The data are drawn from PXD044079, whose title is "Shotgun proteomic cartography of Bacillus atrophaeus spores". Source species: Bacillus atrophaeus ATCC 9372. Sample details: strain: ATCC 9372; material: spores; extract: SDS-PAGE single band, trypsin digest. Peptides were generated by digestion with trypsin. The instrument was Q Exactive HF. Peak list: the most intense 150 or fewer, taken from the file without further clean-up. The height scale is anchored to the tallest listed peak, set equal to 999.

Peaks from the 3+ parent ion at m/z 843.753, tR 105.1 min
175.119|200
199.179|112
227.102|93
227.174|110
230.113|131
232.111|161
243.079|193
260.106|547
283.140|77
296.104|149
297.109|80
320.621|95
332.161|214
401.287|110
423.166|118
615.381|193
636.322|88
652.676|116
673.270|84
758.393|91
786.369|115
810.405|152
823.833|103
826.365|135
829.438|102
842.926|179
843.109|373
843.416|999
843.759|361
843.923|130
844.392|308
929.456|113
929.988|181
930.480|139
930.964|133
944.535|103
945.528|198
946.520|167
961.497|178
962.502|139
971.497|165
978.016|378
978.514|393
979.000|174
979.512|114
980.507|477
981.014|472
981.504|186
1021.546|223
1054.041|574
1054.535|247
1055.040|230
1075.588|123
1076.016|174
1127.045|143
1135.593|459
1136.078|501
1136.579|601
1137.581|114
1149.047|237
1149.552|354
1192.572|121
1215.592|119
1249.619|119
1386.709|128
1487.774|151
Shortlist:
* VC[Carbamidomethyl]YFTSNGITHIDYKDVDLLR (0.99)
Modifications: carbamidomethylation on C2 | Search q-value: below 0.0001 | Precursor neutral mass: 2528.237 Da
Fragment annotation: 175.119 -> y1; 199.179 -> int(LL-CO); 227.174 -> int(LL); 232.111 -> a2; 260.106 -> b2; 401.287 -> y3; 423.166 -> b3; 615.381 -> y5; 829.438 -> y14^2+; 929.988 -> y16^2+; 971.497 -> y17-H2O^2+; 980.507 -> y17^2+; 981.014 -> y17^2+ 13C; 1021.546 -> y8; 1054.041 -> y18^2+; 1054.535 -> y18^2+ 13C; 1055.040 -> y18^2+ 13C2; 1127.045 -> y19-NH3^2+; 1135.593 -> y19^2+; 1215.592 -> y20^2+; 1386.709 -> y11; 1487.774 -> y12